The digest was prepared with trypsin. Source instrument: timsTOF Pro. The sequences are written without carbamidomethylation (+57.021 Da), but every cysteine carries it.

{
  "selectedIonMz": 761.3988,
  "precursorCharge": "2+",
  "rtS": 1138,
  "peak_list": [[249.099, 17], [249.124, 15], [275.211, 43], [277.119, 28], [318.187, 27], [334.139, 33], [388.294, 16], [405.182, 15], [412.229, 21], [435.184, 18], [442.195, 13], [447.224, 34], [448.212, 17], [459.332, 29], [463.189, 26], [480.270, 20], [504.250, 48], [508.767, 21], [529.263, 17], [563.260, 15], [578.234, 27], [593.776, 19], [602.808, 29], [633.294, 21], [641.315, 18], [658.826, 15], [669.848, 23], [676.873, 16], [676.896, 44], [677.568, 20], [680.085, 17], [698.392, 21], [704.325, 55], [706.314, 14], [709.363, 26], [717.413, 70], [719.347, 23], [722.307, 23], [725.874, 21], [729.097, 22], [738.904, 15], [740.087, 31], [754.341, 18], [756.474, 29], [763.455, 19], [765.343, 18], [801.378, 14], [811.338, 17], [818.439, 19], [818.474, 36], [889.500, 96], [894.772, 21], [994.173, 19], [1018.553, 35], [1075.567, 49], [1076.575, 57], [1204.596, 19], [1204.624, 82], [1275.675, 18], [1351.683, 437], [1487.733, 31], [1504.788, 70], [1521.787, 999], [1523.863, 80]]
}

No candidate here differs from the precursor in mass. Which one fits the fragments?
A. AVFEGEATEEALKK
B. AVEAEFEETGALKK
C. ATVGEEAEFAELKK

Option A.

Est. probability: 99%
Peak labels:
y(2) 275.211
y(3) 388.294
y(4) 459.332
y(6) 717.413
y(7) 818.474
y(8) 889.500
y(9) 1018.553
y(10) 1075.567
y(11) 1204.596
y(11) 2+ 602.808
y(12) 1351.683
y(13) 2+ 725.874
b(3) 318.187
b(4) 447.224
b(5) 504.250
b(6) 633.294
b(7) 704.325
precursor 1521.787
internal FEG 334.139
y(10) isotope 1076.575